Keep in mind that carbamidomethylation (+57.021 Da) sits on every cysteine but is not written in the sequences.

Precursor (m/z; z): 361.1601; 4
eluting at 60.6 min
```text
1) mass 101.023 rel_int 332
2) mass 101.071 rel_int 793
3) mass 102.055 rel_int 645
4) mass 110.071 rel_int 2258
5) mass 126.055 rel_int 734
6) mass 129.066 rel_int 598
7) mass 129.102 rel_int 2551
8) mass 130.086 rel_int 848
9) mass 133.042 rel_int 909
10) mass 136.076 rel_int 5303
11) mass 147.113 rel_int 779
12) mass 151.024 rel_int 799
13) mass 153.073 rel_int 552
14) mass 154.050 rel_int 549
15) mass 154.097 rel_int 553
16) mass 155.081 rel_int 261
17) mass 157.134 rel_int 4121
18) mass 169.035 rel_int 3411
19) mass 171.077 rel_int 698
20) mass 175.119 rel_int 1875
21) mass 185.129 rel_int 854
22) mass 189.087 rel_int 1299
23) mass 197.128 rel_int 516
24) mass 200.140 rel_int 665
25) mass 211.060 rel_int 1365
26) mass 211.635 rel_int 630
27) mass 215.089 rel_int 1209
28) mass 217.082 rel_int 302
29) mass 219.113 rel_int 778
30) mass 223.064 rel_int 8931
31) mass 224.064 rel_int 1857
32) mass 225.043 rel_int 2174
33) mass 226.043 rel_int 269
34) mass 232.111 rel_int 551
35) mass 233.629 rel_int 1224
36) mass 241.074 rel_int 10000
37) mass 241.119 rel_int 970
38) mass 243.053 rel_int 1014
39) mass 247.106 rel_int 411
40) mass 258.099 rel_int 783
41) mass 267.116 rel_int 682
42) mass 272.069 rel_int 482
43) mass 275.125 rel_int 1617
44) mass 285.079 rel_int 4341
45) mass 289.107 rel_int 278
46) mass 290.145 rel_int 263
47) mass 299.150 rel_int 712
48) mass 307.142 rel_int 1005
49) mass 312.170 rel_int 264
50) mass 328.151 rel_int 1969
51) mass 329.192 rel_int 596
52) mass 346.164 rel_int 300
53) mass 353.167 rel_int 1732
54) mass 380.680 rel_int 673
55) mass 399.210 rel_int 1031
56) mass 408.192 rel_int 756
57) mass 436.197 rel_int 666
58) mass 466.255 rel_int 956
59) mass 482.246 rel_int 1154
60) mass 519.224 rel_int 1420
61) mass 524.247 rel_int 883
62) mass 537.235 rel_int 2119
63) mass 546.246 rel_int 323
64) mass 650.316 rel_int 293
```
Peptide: HHAYQCVM[Oxidation]SHR
Confidence: 95%
PTMs: oxidation on M8
Formula: C59H88N22O17S2
Error: -1.8 ppm
Intensity explained: 20%
Cleavages seen: 5 of 10
Source protein: Enolase (eno, P48285)
Order taken from the database: Y4-V7, S9-H10
Identified fragments: immonium Q at 101.071; immonium H at 110.071; immonium C(cam) at 133.042; immonium Y at 136.076; y1 at 175.119; b2 at 275.125; b3-H2O at 328.151; b3 at 346.164; y3 at 399.210; y4-CH4SO at 482.246; y4 at 546.246

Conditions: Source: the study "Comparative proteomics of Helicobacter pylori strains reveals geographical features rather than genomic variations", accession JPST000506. Experimental condition: organism: Helicobacter pylori. Enzymatic digestion was performed using trypsin.